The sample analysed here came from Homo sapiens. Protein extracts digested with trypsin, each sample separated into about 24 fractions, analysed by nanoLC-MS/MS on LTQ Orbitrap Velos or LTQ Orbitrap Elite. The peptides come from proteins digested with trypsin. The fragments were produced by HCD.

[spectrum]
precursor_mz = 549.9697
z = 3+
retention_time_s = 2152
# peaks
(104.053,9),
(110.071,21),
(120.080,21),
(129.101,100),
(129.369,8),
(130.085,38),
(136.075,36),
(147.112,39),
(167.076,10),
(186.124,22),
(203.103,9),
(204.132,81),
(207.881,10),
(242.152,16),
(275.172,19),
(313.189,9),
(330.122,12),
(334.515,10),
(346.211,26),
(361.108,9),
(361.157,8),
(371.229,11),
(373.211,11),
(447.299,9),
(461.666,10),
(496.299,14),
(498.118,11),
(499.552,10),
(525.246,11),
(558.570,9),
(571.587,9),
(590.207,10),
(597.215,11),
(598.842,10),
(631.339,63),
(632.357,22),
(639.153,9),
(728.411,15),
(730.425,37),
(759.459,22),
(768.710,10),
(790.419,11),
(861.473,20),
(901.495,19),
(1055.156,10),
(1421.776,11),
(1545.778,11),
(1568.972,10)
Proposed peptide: KEMRILM[Oxidation]VGLDAAGK [0.70] / KEM[Oxidation]RILMVGLDAAGK [0.20]
The site of the modification is ambiguous.
Precursor neutral mass: 1646.887 Da
Fragment matches (top candidate): 147.112 [y1], 204.132 [y2], 275.172 [y3], 346.211 [y4], 631.339 [y7], 129.101 [y1-H2O], 130.085 [y1-NH3], 186.124 [y2-H2O], 104.053 [imm. M]